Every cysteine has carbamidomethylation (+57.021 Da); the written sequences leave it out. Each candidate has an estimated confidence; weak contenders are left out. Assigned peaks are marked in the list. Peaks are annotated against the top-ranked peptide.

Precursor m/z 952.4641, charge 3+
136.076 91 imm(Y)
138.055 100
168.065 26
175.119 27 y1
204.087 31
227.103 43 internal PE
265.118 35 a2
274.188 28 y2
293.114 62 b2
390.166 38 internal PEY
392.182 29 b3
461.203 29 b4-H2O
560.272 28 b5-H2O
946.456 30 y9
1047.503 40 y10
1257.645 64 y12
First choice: YEVSVVPEYFSGPGSPLTGNAATEEVR (fairly high, 90%)
Modifications: none
Formula: C127H191N31O44
Precursor error: +1.5 ppm
Bond coverage: 7 of 26
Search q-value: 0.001
Observed mass: 2854.370 Da
Residues whose order the peaks leave open: Y1-E2, S4-S15, P16-L17, G19-E25

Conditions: Sample origin: Equus caballus. Sample conditions: material: synovial fluid; health: osteoarthritis; extract: ProteoMiner low-abundance protein enrichment, on-bead tryptic digest. Proteolysis: trypsin. The spectra were recorded on Q Exactive.